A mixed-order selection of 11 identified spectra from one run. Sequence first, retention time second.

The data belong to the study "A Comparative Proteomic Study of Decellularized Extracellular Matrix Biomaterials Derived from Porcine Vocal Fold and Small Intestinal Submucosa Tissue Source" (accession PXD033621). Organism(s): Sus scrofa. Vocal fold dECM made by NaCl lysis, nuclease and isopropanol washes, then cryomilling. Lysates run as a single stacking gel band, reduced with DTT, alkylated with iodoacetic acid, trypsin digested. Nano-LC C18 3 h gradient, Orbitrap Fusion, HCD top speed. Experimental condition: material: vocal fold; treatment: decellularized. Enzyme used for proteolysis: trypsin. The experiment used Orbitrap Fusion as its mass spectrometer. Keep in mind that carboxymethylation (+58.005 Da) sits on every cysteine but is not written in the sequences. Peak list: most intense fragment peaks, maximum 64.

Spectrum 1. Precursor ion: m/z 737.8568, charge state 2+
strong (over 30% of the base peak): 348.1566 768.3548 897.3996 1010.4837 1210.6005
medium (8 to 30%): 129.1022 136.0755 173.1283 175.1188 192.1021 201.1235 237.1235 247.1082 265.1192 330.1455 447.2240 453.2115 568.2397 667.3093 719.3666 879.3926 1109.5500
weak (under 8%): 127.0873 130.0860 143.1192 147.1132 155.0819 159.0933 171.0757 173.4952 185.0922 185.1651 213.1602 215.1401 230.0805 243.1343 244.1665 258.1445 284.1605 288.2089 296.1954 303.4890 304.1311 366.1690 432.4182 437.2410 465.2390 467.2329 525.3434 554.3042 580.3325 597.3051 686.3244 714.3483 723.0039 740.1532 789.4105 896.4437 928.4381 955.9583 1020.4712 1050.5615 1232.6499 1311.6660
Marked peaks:
* 136.08 = Imm-Y
* 173.13 = int TV-CO
* 175.12 = y1
* 185.17 = int VL-CO
* 201.12 = int TV
* 213.16 = int VL
* 215.14 = int LE-CO
* 237.12 = a2
* 243.13 = int LE
* 247.11 = b2-H2O
* 265.12 = b2
* 348.16 = b3-H2O
* 366.17 = b3
* 437.24 = a4
* 447.22 = b4-H2O
* 453.21 = y3
* 465.24 = b4
* 568.24 = y4
* 667.31 = y5
* 768.35 = y6
* 879.39 = y7-H2O
* 897.40 = y7
* 1010.48 = y8
* 1109.55 = y9
* 1210.60 = y10
Peptide call: YTTVLETVDYDR, probability 0.99
tR = 62.1 min

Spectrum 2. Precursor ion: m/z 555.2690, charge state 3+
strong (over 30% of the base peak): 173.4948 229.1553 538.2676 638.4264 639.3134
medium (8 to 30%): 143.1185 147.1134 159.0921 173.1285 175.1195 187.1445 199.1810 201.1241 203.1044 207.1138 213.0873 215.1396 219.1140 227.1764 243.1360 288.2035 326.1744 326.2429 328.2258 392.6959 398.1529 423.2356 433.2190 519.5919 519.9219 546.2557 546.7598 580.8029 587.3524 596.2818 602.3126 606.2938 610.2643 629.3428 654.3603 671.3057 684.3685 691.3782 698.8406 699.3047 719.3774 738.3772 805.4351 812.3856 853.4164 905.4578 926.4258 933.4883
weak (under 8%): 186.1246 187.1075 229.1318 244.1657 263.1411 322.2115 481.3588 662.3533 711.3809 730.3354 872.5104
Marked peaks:
* 175.12 = y1
* 398.15 = b3
* 423.24 = y3
* 538.27 = y4
* 639.31 = y5
* 671.31 = a6
* 699.30 = b6
* 738.38 = y6
* 812.39 = b7
* 926.43 = b8
Peptide call: VCHLMGINVTDFTR, probability 0.99
tR = 81.7 min

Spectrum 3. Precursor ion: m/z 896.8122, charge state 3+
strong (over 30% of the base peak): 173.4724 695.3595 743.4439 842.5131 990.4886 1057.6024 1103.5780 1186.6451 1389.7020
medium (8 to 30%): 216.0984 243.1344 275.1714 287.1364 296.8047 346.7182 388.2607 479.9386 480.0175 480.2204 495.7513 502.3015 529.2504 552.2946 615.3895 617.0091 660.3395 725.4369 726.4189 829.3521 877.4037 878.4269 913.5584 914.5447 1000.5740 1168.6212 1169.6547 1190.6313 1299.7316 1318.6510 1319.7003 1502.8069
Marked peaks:
* 216.10 = int SQ
* 243.13 = int LE
* 275.17 = y3
* 287.14 = int SQA
* 388.26 = y4
* 495.75 = b8^2
* 502.30 = y5
* 552.29 = b9^2
* 615.39 = y6
* 695.36 = b12^2
* 726.42 = y7-NH3
* 743.44 = y7
* 842.51 = y8
* 877.40 = b7
* 913.56 = y9
* 990.49 = b8
* 1000.57 = y10
* 1057.60 = y11
* 1103.58 = b9
* 1168.62 = y12-H2O
* 1186.65 = y12
* 1299.73 = y13
* 1318.65 = b11
* 1389.70 = b12
* 1502.81 = b13
Peptide call: SDRLEFELLSQAIEGSAVQLNLGAK, probability 0.99
tR = 151.5 min

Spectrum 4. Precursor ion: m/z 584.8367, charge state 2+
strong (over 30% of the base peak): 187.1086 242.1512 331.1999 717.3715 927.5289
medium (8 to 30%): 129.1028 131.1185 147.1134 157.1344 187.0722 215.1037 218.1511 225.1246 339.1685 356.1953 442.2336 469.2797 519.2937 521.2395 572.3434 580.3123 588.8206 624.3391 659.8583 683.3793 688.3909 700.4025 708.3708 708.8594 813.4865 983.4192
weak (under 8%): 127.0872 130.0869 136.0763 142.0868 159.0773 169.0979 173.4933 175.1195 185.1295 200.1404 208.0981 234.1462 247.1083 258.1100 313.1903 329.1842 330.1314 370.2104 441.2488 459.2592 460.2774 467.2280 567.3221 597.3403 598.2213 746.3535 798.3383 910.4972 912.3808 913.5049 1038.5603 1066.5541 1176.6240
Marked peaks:
* 129.10 = y1-H2O
* 130.09 = y1-NH3
* 147.11 = y1
* 225.12 = b2-NH3
* 234.15 = y2
* 242.15 = b2
* 313.19 = y3-H2O
* 331.20 = y3
* 339.17 = b3-NH3
* 356.20 = b3
* 370.21 = int QLQ
* 441.25 = y4-H2O
* 442.23 = y4-NH3
* 459.26 = y4
* 469.28 = b4
* 519.29 = y9-H2O^2
* 572.34 = y5
* 580.31 = b5-NH3
* 597.34 = b5
* 683.38 = y6-NH3
* 700.40 = y6
* 813.49 = y7
* 910.50 = y8-NH3
* 927.53 = y8
* 1038.56 = y9-NH3
Peptide call: LQNLQLQPSK, probability 0.99
tR = 30.6 min

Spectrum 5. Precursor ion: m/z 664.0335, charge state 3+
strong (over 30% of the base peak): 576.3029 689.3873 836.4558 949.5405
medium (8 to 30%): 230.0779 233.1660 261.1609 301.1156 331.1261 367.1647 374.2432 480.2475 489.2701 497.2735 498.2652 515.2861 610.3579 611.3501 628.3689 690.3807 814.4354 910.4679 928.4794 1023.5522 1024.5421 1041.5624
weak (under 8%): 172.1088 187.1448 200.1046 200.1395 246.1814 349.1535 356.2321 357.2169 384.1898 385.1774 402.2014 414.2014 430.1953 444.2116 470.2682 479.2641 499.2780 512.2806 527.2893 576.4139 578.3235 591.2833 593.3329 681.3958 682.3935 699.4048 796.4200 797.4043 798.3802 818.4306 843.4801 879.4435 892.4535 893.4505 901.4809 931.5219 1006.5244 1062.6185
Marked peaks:
* 172.11 = a2
* 200.10 = b2
* 230.08 = int DN
* 233.17 = int IF-CO
* 246.18 = y2
* 261.16 = int IF
* 301.12 = int ADN
* 331.13 = int SDQ
* 356.23 = y3-H2O
* 357.22 = y3-NH3
* 374.24 = y3
* 384.19 = b4-H2O
* 385.18 = b4-NH3
* 402.20 = b4
* 414.20 = int IADN
* 430.20 = int SDQV
* 444.21 = int LSDQ
* 489.27 = y4
* 497.27 = b5-H2O
* 515.29 = b5
* 576.30 = y5
* 610.36 = b6-H2O
* 628.37 = b6
* 681.40 = b7-H2O
* 689.39 = y6
* 699.40 = b7
* 796.42 = b8-H2O
* 797.40 = b8-NH3
* 814.44 = b8
* 836.46 = y7
* 910.47 = b9-H2O
* 928.48 = b9
* 931.52 = y17^2
* 949.54 = y8
* 1023.55 = b10-H2O
* 1024.54 = b10-NH3
* 1041.56 = b10
* 1062.62 = y9
Peptide call: QATTIIADNIIFLSDQVK, probability 0.99
tR = 114.7 min

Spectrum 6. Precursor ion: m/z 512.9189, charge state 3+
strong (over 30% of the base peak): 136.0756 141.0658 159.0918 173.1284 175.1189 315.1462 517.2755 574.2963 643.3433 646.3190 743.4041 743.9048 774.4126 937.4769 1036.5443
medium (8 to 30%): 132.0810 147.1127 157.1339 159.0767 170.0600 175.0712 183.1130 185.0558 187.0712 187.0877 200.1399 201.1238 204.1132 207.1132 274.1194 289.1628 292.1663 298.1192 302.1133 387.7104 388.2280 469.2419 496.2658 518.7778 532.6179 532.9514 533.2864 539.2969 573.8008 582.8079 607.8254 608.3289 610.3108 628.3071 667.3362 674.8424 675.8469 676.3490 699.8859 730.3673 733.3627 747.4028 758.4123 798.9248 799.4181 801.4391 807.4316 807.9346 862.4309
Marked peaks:
* 136.08 = Imm-Y
* 159.08 = a2
* 159.09 = Imm-W
* 175.12 = y1
* 187.07 = b2
* 274.12 = int DW-CO
* 289.16 = y2
* 292.17 = int YK
* 302.11 = int DW
* 315.15 = y5-NH3^2
* 387.71 = y6^2
* 388.23 = y3
* 469.24 = y7^2
* 517.28 = y4
* 518.78 = y8^2
* 573.80 = y9-H2O^2
* 574.30 = y9-NH3^2
* 582.81 = y9^2
* 628.31 = y5-H2O
* 646.32 = y5
* 667.34 = y10-NH3^2
* 675.85 = y10^2
* 676.35 = y10^2 13C
* 733.36 = y11^2
* 774.41 = y6
* 937.48 = y7
* 1036.54 = y8
Peptide call: ADWQVYKEEVNR, probability 0.99
tR = 40.2 min

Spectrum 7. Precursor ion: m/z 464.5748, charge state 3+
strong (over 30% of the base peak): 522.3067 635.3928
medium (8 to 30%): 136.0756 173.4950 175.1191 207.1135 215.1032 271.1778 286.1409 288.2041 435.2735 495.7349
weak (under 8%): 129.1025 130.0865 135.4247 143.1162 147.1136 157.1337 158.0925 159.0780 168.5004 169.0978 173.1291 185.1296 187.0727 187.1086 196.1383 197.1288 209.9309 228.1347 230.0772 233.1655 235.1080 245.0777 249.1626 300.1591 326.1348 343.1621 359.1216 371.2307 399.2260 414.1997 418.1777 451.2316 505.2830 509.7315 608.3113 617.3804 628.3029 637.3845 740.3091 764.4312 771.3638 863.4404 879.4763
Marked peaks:
* 157.13 = int AL-CO
* 158.09 = y1-NH3
* 159.08 = int DA-CO
* 175.12 = y1
* 185.13 = int AL
* 187.07 = int DA
* 187.11 = a2
* 207.11 = int SF-CO
* 215.10 = b2
* 228.13 = int LN
* 230.08 = int ND
* 235.11 = int SF
* 245.08 = int DE
* 271.18 = y2-NH3
* 286.14 = b3
* 288.20 = y2
* 300.16 = int DAL
* 343.16 = int LND
* 359.12 = int NDE
* 371.23 = a4
* 399.23 = b4
* 414.20 = int DALN
* 435.27 = y3
* 505.28 = y4-NH3
* 522.31 = y4
* 617.38 = y5-H2O
* 628.30 = b6
* 635.39 = y5
* 740.31 = b7-NH3
* 764.43 = y6
Peptide call: VDALNDEISFLR, probability 0.99
tR = 89.7 min

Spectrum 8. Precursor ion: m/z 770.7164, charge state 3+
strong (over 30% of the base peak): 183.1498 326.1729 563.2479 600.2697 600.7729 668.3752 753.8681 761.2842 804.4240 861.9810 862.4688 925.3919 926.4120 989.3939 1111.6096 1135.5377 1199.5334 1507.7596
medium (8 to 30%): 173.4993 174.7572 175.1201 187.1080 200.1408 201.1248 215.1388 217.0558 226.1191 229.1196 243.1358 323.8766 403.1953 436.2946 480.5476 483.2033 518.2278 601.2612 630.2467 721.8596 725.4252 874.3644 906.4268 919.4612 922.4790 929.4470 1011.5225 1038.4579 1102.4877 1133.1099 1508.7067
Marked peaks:
* 175.12 = y1
* 201.12 = a2
* 229.12 = b2
* 326.17 = int PLD
* 436.29 = int LKPP
* 483.20 = y3
* 563.25 = b5
* 600.27 = y9^2
* 600.77 = y9^2 13C
* 630.25 = y4
* 753.87 = y12^2
* 761.28 = y5
* 804.42 = b7
* 874.36 = y6
* 925.39 = y7-CH4SO
* 989.39 = y7
* 1102.49 = y8
* 1111.61 = b10
* 1135.54 = y9-CH4SO
* 1199.53 = y9
Peptide call: LDGNYLKPPIPLDLMM[Oxidation]CFR, probability 0.95 / LDGNYLKPPIPLDLM[Oxidation]MCFR, probability 0.05
The doubt is over which residue is modified.
tR = 121.1 min

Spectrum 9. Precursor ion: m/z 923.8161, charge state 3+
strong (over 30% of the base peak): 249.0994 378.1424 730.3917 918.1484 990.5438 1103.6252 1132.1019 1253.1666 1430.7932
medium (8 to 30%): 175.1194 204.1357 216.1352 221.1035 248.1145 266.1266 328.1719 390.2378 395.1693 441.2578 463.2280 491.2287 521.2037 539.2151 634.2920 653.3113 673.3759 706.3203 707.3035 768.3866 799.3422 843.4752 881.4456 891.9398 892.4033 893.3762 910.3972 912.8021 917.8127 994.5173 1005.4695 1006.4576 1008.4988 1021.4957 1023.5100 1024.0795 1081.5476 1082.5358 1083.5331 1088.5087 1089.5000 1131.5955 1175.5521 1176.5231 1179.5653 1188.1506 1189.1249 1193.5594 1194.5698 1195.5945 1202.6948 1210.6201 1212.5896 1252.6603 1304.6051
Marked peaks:
* 204.14 = y2
* 216.14 = int SK
* 248.11 = b2-H2O
* 249.10 = b2-NH3
* 266.13 = b2
* 328.17 = int PMV
* 378.14 = b3-NH3
* 390.24 = y4
* 395.17 = b3
* 441.26 = int PMVL
* 491.23 = b4-NH3
* 673.38 = y6
* 706.32 = b6-H2O
* 707.30 = b6-NH3
* 730.39 = y7
* 843.48 = y8
* 881.45 = b16-H2O^2
* 893.38 = b8-NH3
* 910.40 = b8
* 917.81 = precursor-H2O^3
* 918.15 = precursor-NH3^3
* 990.54 = y9
* 1005.47 = b9-H2O
* 1006.46 = b9-NH3
* 1103.63 = y10
* 1131.60 = y21^2
* 1132.10 = y21^2 13C
* 1188.15 = y22^2
* 1193.56 = b11-H2O
* 1202.69 = y11
* 1252.66 = y23^2
* 1253.17 = y23^2 13C
* 1430.79 = y13
Peptide call: QHEITDGEITSKPMVLFLGPWSVGK, probability 0.99
tR = 102.7 min

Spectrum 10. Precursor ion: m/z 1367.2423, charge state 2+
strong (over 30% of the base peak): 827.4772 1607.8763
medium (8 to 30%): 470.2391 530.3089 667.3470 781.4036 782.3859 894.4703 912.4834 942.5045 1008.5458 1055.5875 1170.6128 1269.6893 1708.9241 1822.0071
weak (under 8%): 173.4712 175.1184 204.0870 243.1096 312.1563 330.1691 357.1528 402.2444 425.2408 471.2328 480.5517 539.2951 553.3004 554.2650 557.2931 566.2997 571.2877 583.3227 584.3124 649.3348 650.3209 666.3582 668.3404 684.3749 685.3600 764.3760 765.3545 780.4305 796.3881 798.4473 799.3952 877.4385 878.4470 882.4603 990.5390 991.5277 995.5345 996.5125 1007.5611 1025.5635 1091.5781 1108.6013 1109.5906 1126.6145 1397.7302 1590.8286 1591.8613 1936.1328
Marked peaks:
* 175.12 = y1
* 243.11 = int NQ
* 312.16 = b3-H2O
* 330.17 = b3
* 357.15 = int NQN
* 402.24 = y3
* 425.24 = b4-H2O
* 470.24 = int INQN
* 530.31 = y4
* 553.30 = int PLQVD
* 557.29 = b5
* 667.35 = b6-H2O
* 685.36 = b6
* 799.40 = b7
* 827.48 = y7
* 894.47 = b8-H2O
* 912.48 = b8
* 942.50 = y8
* 1007.56 = b9-H2O
* 1008.55 = b9-NH3
* 1025.56 = b9
* 1055.59 = y9
* 1108.60 = b10-H2O
* 1109.59 = b10-NH3
* 1126.61 = b10
* 1170.61 = y10
* 1269.69 = y11
* 1397.73 = y12
* 1590.83 = y14-NH3
* 1607.88 = y14
* 1708.92 = y15
* 1822.01 = y16
Peptide call: EVTINQNLLTPLQVDIDPSIQQVR, probability 0.99
tR = 115.8 min

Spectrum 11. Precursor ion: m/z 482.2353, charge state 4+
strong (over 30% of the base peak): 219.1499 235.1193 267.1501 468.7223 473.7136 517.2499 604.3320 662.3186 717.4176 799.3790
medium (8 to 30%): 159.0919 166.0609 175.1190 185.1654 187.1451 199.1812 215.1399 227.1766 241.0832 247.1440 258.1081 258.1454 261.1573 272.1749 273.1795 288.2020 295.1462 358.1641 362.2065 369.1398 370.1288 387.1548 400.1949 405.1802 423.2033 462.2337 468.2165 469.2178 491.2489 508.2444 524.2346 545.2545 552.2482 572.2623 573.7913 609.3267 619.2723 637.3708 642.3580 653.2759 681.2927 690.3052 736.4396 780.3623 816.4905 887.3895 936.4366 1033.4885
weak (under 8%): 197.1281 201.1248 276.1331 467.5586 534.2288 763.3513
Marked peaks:
* 159.09 = Imm-W
* 258.15 = y2-H2O
* 267.15 = a2
* 295.15 = b2
* 358.16 = int EEV
* 369.14 = int QEE-H2O
* 387.15 = int QEE
* 400.19 = y6^2
* 405.18 = int FQE
* 423.20 = b3
* 462.23 = y3
* 468.72 = y7^2
* 508.24 = y8-H2O^2
* 517.25 = y8^2
* 552.25 = b4
* 572.26 = int PHHAE
* 573.79 = y9^2
* 662.32 = y5
* 681.29 = b5
* 780.36 = b6
* 799.38 = y6
* 936.44 = y7
* 1033.49 = y8
Peptide call: FFQEEVIPHHAEWEK, probability 0.99
tR = 53.0 min